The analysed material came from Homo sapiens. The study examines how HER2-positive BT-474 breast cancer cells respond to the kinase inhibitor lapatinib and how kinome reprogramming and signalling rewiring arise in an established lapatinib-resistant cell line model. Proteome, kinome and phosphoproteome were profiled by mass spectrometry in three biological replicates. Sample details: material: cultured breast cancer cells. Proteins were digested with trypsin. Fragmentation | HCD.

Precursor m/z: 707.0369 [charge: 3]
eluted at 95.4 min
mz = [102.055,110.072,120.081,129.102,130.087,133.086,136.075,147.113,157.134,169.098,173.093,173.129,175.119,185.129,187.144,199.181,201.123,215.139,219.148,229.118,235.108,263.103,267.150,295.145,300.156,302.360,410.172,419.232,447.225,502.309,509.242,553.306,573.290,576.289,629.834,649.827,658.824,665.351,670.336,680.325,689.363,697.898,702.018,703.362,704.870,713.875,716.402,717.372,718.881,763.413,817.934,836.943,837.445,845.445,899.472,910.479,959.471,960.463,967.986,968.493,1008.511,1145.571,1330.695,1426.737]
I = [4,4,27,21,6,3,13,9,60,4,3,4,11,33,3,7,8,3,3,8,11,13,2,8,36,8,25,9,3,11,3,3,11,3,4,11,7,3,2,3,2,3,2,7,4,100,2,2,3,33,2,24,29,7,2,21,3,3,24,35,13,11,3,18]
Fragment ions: 147.113 [y1 +K]; 502.309 [y4 +AQR]; 716.402 [y6 +VD]; 845.445 [y7 +E]; 1008.511 [y8 +Y]; 1145.571 [y9 +H]; 573.290 [y9 2+]; 629.834 [y10 2+ +L]; 665.351 [y11 2+ +A]; 1426.737 [y12 +P]; 713.875 [y12 2+]; 763.413 [y13 2+ +V]; 836.943 [y14 2+ +F]; 910.479 [y15 2+ +F]; 967.986 [y16 2+ +D]; 185.129 [b2 +AL]; 300.156 [b3 +D]; 447.225 [b4 +F]; 129.102 [y1-H2O]; 130.087 [y1-NH3]; 704.870 [y12-H2O 2+]; 959.471 [y16-NH3 2+]; 576.289 [b5-H2O]; 157.134 [a2]; 419.232 [a4]; 169.098 [int. PA]; 201.123 [int. LD-CO]; 229.118 [int. LD]; 235.108 [int. DF-CO]; 263.103 [int. DF]; 267.150 [int. FF-CO]; 295.145 [int. FF]; 410.172 [int. DFF]; 509.242 [int. DFFV]; 102.055 [imm(E)]; 110.072 [imm(H)]; 120.081 [imm(F)]; 136.075 [imm(Y)]; 837.445 [y14 2+ 13C]; 968.493 [y16 2+ 13C]
Ranked matches: {"ALDFFVPALHYEVDAQRK": "confident"}
Mods: none
Calculated mass: 2118.0898 Da
Taxon: Homo sapiens
Neutral mass: 2118.089 Da
Stretches of unproven order: A1-L2, V13-D14, A15-R17